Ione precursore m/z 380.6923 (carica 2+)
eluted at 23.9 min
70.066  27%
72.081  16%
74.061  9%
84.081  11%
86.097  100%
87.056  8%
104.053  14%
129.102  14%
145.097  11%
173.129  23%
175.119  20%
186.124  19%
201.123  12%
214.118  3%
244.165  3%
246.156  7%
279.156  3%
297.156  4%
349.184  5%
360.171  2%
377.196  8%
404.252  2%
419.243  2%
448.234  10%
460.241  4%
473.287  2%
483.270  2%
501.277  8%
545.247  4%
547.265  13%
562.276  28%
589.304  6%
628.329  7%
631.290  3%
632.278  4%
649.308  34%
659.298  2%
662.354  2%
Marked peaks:
175.12,y(1)
460.24,y(4)
547.27,y(5)
214.12,b(2)
628.33,y(6)-H2O
87.06,a(1)
186.12,a(2)
70.07,imm(P)
72.08,imm(V)
104.05,imm(M)
Best match: NVSGPMR
How sure: leaning
Precursor neutral mass: 759.370 Da

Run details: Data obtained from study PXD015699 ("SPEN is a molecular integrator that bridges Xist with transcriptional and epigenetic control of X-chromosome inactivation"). The specimen is from Mus musculus. Sample details: material: nuclear extract; extract: GFP-trap immunoprecipitate. The proteins had been digested by trypsin. Instrument used: Q Exactive HF-X. Fragmentation used: HCD.